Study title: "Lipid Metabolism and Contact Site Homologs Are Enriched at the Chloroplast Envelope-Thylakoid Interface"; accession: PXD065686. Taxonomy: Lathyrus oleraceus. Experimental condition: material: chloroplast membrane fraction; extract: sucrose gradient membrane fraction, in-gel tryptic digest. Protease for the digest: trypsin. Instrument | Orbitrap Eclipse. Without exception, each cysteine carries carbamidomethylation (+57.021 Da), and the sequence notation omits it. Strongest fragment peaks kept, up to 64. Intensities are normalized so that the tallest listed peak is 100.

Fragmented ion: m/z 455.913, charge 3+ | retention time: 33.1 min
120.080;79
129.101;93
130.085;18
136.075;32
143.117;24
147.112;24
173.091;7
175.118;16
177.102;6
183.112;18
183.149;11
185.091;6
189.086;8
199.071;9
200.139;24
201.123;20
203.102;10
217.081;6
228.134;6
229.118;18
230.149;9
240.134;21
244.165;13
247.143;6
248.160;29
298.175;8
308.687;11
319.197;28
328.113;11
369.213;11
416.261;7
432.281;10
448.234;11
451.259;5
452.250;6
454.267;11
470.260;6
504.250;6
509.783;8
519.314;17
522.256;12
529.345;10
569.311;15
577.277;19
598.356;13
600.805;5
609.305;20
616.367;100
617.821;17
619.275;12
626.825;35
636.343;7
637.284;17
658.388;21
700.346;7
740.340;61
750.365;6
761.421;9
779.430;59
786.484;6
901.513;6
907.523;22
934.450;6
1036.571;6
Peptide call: IDTEKYPSIATK (confidence 99%)
PTMs: none; Formula: C61H100N14O21; Calculated monoisotopic mass: 1364.7187 Da; Explained intensity: 59%; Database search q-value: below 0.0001; Species: Pisum sativum
What each peak is: 147.11 = y1, 248.16 = y2, 319.20 = y3, 432.28 = y4, 519.31 = y5, 616.37 = y6, 308.69 = y6 2+, 779.43 = y7, 907.52 = y8, 454.27 = y8 2+, 1036.57 = y9, 569.31 = y10 2+, 626.83 = y11 2+, 229.12 = b2, 750.37 = b6, 934.45 = b8, 129.10 = y1-H2O, 130.09 = y1-NH3, 230.15 = y2-H2O, 598.36 = y6-H2O, 761.42 = y7-H2O, 509.78 = y9-H2O 2+, 617.82 = y11-H2O 2+, 201.12 = a2, 173.09 = int(AT), 185.09 = int(PS), 189.09 = int(DT-CO), 199.07 = int(DT-H2O), 217.08 = int(DT), 298.18 = int(PSI), 369.21 = int(PSIA), 470.26 = int(PSIAT), 522.26 = int(TEKY), 136.08 = immonium Y